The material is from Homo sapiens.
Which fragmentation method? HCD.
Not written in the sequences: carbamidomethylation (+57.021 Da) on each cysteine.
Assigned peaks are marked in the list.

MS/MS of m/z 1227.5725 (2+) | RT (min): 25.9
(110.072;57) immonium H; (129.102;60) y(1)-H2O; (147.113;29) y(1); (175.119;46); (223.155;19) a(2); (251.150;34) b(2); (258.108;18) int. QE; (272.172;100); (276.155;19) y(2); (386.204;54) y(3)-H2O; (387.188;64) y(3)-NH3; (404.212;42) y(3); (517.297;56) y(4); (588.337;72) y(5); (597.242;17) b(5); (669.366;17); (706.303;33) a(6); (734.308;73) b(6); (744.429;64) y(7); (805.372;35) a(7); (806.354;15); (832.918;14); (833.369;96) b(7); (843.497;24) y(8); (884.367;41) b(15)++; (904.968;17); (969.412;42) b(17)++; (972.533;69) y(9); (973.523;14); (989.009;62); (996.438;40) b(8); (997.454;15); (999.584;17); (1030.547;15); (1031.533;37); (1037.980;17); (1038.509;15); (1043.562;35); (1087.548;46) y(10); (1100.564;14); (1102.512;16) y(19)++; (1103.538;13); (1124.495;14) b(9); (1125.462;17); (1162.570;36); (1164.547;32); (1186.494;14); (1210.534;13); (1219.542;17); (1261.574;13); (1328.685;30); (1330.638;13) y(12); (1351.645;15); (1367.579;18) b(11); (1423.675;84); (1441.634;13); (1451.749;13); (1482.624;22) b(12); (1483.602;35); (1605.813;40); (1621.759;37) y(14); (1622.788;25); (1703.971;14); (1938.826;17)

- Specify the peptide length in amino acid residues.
  Length: 21 residues.

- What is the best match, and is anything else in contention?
  1. HIDCAHVYQNEN[+0.9840]EVGVAIQEK (0.99)

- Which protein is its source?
  Aldo-keto reductase family 1 member B1 (AKR1B1, P15121), residues 42 to 62.

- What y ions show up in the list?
  y1, y2, y3, y4, y5, y7, y8, y9, y10, y12, y14 and y19.